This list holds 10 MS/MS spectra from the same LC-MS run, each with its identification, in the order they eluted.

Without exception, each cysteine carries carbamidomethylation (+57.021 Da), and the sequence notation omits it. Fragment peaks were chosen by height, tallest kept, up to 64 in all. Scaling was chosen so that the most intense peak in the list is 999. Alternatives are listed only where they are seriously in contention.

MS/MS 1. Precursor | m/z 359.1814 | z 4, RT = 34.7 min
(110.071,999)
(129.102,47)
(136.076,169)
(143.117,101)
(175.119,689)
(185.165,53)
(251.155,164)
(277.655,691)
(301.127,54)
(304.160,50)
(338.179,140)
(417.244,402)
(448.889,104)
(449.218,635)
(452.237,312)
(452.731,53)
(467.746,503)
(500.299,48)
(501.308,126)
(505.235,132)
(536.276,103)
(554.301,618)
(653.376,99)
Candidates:
1. AQYHSGHVHIER 0.99
Mass error: +0.3 ppm
Source protein: DUF5064 domain-containing protein (PP_0998, Q88P55)
Location: 22-33
Assignments:
110.071 imm. H
136.076 imm. Y
175.119 y1
277.655 y4++
301.127 internal-YH
304.160 y2
417.244 y3
467.746 y8++
536.276 y9++
554.301 y4
653.376 y5

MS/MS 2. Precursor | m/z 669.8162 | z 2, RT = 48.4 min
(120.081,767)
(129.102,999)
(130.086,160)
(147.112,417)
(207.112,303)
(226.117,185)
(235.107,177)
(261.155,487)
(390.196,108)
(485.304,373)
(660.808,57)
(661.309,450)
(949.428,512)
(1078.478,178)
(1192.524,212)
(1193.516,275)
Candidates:
1. FSGTDRIGDENK 0.85
2. something else 0.15
Mass error: -2.5 ppm
Source protein: LPS-assembly protein LptD (lptD, A5VXJ8)
Location: 674-685
Assignments:
120.081 imm. F
129.102 y1-H2O
130.086 y1-NH3
147.112 y1
207.112 a2
235.107 b2
261.155 y2
390.196 y3
660.808 parent-H2O++
661.309 parent-NH3++
949.428 b9
1078.478 b10
1192.524 b11

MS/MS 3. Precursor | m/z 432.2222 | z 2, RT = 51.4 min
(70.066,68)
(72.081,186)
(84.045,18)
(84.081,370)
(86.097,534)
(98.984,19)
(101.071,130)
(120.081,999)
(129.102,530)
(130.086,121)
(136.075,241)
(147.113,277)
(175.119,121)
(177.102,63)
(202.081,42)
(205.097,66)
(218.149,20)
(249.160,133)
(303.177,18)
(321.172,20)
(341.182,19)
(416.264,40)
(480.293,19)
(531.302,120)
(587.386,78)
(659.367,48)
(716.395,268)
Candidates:
1. FGQDIQR 0.98
Mass error: +0.2 ppm
Source protein: D-amino acid dehydrogenase 2 (dadA2, Q88CB1)
Location: 220-226
Assignments:
84.045 imm. Q-NH3
86.097 imm. L/I
101.071 imm. Q
120.081 imm. F
175.119 y1
177.102 a2
205.097 b2
303.177 y2
321.172 y5-H2O++
416.264 y3

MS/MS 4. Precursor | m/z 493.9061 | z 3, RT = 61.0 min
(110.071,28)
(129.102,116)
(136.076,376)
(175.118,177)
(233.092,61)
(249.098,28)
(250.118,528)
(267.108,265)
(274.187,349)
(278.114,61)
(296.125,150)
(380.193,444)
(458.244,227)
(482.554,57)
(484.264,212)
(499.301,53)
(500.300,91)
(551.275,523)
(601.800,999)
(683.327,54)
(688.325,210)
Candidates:
1. NYTGEAGRPMEVR 0.99
Mass error: +1.9 ppm
Source protein: Outer membrane protein, OmpA family (PP_1087, Q88NW6)
Location: 136-148
Assignments:
136.076 imm. Y
175.118 y1
250.118 a2
274.187 y2
278.114 b2
458.244 y8++
551.275 y10++
601.800 y11++
683.327 y12++

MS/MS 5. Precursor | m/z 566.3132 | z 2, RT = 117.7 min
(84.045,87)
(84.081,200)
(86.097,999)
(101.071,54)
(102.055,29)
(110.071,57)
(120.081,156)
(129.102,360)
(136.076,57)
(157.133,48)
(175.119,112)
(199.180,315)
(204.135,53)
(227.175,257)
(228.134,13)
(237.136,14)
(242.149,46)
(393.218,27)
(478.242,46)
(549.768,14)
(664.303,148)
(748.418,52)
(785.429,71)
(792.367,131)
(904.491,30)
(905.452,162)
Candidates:
1. LLLQADTAMR 0.99
Mass error: +0.1 ppm
Source protein: 3-demethoxyubiquinol 3-hydroxylase (coq7, Q88QR1)
Location: 13-22
Assignments:
84.045 imm. Q-NH3
86.097 imm. L/I
101.071 imm. Q
175.119 y1
199.180 a2
227.175 b2
242.149 internal-LQ
478.242 y4
664.303 y6
792.367 y7
905.452 y8

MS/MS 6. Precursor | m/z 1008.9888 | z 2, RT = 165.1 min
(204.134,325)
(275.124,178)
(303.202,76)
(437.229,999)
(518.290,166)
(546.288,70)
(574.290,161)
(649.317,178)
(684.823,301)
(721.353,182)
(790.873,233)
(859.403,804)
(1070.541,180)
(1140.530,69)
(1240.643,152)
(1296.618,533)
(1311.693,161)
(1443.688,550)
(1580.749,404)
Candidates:
1. WIHHFGVSDFAAMTNVGK 0.99
Mass error: -2.3 ppm
Source protein: Dual-specificity RNA methyltransferase RlmN (rlmN, Q88PK0)
Location: 38-55
Assignments:
204.134 y2
275.124 internal-HH
303.202 y3
437.229 b3
518.290 y5
546.288 a4
574.290 b4
684.823 b12++
721.353 b5
790.873 y15++
859.403 y16++
1140.530 y11
1296.618 y13
1443.688 y14
1580.749 y15

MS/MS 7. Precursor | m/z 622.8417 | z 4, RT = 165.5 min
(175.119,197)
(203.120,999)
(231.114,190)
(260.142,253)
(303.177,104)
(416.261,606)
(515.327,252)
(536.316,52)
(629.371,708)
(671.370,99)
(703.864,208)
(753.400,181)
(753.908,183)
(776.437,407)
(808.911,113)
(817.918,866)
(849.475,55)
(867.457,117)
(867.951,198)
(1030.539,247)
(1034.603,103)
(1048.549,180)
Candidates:
1. MKPVKVGICGLGTVGGGTFNVLQR 0.90
Mass error: -3.1 ppm
Source protein: Homoserine dehydrogenase (hom, Q88MU8)
Location: 1-24
Assignments:
175.119 y1
260.142 b2
303.177 y2
416.261 y3
515.327 y4
629.371 y5
671.370 b13++
776.437 y6
1030.539 y10-H2O
1048.549 y10

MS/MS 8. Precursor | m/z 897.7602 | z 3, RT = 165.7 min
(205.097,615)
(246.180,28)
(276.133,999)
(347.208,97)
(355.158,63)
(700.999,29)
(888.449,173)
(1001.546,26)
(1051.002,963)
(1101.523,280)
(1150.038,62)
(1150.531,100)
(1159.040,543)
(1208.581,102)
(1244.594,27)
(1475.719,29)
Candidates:
1. GFAVDTPEQAAEACDKIGGNEWVVK 0.90
Mass error: -2.2 ppm
Source protein: Succinate--CoA ligase [ADP-forming] subunit beta (sucC, Q88FB2)
Location: 22-46
Assignments:
205.097 b2
246.180 y2
276.133 b3
355.158 internal-PEQ
888.449 y8
1001.546 y9
1051.002 y19++
1101.523 y20++
1150.038 y21-H2O++
1150.531 y21-NH3++
1159.040 y21++
1208.581 y22++
1475.719 y13

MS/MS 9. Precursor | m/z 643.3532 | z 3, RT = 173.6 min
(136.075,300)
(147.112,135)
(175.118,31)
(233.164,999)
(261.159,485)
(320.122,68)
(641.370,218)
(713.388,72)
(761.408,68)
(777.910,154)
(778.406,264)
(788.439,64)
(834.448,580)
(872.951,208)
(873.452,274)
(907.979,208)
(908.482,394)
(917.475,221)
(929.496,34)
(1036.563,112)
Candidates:
1. LFIENFKKFEVSDAIK 0.99
Mass error: -4.0 ppm
Source protein: Phosphoenolpyruvate carboxykinase (ATP) (pckA, A5VX32)
Location: 492-507
Assignments:
147.112 y1
233.164 a2
261.159 b2
713.388 y12++
761.408 y7
777.910 y13++
778.406 y13++ 13C
834.448 y14++
907.979 y15++
908.482 y15++ 13C
1036.563 y9

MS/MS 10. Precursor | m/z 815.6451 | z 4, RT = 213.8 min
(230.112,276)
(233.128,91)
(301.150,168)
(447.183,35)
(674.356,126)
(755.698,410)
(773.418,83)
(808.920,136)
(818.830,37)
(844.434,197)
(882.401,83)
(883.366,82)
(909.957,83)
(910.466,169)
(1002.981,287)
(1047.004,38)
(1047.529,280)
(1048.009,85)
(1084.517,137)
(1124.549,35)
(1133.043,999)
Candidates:
1. TQAFYEAALPYGEMAAQALADHHVANGGISR 0.90
Mass error: -0.1 ppm
Source protein: phosphoglycolate phosphatase (PP_1789, Q88LY7)
Location: 30-60
Assignments:
230.112 b2
301.150 b3
674.356 y7
755.698 y22+++
773.418 y8
808.920 y16++
844.434 y17++
882.401 b8
909.957 y18++
910.466 y18++ 13C
1002.981 y20++
1047.529 y10
1084.517 y21++
1124.549 y22-NH3++
1133.043 y22++

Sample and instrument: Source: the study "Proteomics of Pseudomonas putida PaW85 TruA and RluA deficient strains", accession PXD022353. The sample was obtained from Pseudomonas putida KT2440. Sample conditions: strain: PaW85 (KT2440 isogenic); material: whole cells; genotype: wild type; medium: M9 glucose + casamino acids; time: mid-log phase. The proteins had been digested by trypsin. The peptides were measured on LTQ Orbitrap XL.